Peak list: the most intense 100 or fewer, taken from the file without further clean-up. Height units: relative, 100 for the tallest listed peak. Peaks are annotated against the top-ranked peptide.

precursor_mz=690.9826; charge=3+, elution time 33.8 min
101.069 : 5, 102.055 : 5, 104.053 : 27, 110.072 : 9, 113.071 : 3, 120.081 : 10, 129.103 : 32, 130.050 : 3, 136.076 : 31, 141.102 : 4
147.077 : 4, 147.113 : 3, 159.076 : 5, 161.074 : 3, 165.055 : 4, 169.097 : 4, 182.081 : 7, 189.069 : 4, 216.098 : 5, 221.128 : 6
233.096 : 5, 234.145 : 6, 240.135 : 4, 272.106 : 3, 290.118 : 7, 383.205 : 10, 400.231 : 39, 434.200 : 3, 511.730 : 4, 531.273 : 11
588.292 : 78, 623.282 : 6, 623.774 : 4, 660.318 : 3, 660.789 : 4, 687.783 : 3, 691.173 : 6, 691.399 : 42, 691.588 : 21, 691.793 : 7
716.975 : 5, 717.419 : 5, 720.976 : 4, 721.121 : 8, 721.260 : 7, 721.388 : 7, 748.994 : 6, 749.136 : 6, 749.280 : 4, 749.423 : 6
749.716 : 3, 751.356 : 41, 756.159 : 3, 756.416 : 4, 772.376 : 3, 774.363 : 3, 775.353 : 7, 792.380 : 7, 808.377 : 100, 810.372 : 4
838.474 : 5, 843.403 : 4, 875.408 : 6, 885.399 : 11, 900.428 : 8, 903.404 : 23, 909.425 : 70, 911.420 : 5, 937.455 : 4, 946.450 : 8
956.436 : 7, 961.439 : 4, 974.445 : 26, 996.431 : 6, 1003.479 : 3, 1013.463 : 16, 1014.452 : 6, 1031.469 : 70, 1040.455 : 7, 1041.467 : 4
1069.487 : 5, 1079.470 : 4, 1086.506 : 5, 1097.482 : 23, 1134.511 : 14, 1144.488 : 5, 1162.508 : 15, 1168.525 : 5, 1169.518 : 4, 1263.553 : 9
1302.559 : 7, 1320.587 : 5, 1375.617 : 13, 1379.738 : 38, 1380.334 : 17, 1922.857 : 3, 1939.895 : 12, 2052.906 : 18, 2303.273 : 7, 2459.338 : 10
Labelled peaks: y(1) (147.077) | y(3) (400.231) | y(4) (531.273) | y(5) (588.292) | y(6) (751.356) | y(7) (808.377) | y(8) (909.425) | y(9) (1040.455) | y(10) (1097.482) | y(11) (1168.525) | y(19) (1939.895) | b(2) (189.069) | b(3) (290.118) | b(8) (775.353) | b(9) (903.404) | b(10) (974.445) | b(11) (1031.469) | b(12) (1162.508) | b(13) (1263.553) | b(14) (1320.587) | b(14)^2 (660.789) | y(1)-NH3 (130.050) | y(3)-NH3 (383.205) | y(9)-H2O^2 (511.730) | y(10)-H2O (1079.470) | y(19)-NH3 (1922.857) | y(19)-H2O^2 (961.439) | b(3)-H2O (272.106) | b(9)-H2O (885.399) | b(10)-H2O (956.436) | b(11)-H2O (1013.463) | b(11)-NH3 (1014.452) | b(12)-H2O (1144.488) | b(13)-H2O^2 (623.282) | b(13)-NH3^2 (623.774) | b(14)-H2O (1302.559) | a(2) (161.074) | a(10) (946.450) | a(11) (1003.479) | a(12) (1134.511) | internal GT (159.076) | internal TN (216.098) | internal MT (233.096) | immonium M (104.053) | immonium Y (136.076) | y(9)+i (1041.467) | y(11)+i (1169.518)
Peptide call: MGTNRGASQAGMTGYGMPRQ - 0.99
Precursor error: +3.2 ppm; Intensity explained: 64%; Backbone bonds with an ion: 14 of 19; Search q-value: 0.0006; From protein: Transgelin-2 (Tagln2, Q9WVA4); Position in protein: 178-197; Species: Mus musculus

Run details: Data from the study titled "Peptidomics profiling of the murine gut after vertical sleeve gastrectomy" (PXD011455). The sample material stems from Mus musculus. Experimental condition: extract: 80% acetonitrile supernatant, HLB solid phase extraction, reduced and alkylated peptides. No digest: the peptides were measured without adding a protease. Spectrometer: Q Exactive.